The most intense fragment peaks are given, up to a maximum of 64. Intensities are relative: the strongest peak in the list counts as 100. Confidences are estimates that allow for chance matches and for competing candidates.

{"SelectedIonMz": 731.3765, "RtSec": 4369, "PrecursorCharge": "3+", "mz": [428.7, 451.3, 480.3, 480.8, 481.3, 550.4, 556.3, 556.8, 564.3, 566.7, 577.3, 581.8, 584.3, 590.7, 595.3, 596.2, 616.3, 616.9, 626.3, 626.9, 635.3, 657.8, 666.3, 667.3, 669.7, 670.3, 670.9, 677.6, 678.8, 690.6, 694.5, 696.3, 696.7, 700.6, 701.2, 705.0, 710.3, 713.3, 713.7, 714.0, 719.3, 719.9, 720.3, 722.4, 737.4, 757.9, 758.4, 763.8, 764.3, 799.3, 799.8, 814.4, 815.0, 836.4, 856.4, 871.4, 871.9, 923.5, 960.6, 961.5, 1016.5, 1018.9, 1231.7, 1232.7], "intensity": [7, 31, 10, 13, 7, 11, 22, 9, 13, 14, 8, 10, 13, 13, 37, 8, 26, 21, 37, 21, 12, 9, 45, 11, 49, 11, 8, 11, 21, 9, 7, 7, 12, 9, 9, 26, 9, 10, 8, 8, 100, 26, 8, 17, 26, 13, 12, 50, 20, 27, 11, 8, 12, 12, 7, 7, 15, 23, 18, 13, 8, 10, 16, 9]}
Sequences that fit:
#1 (tmtpro)-FGTTGELTSASVAADGTFR (90%)
Chemical formula: C89[13C]7H151N23[15N]2O33 | Calculated monoisotopic mass: 2191.1082 Da | Precursor error: -0.2 ppm | Intensity explained: 45% | Backbone bonds with an ion: 8 of 18 | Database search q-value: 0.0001 | Protein match: Ig-like domain repeat protein (KY5_5117, A0A291QFC0) | Taxon: Streptomyces formicae | Precursor neutral mass: 2191.108 Da | Stretches of unproven order: G2-G5, E6-A10, G16-R19
Matched peaks: 480.3 -> y4, 577.3 -> y5-H2O, 595.3 -> y5, 596.2 -> y5 iso1, 626.3 -> b10-H2O²⁺, 635.3 -> b10²⁺, 666.3 -> y6, 667.3 -> y6 iso1, 669.7 -> b11-H2O²⁺, 678.8 -> b11²⁺, 713.3 -> y14²⁺, 719.3 -> b12-H2O²⁺ or y7-H2O, 737.4 -> y7, 763.8 -> b13²⁺, 799.3 -> b14²⁺, 836.4 -> y8, 871.4 -> y18²⁺, 923.5 -> y9

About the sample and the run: Sample origin: Streptomyces formicae. Sample conditions: material: whole-cell biomass; medium: SFM agar; time: 5 days growth. Enzyme used for proteolysis: trypsin. The instrument in this experiment was Orbitrap Eclipse; ions were fragmented by CID. Fragment m/z values are accurate only to about 0.5.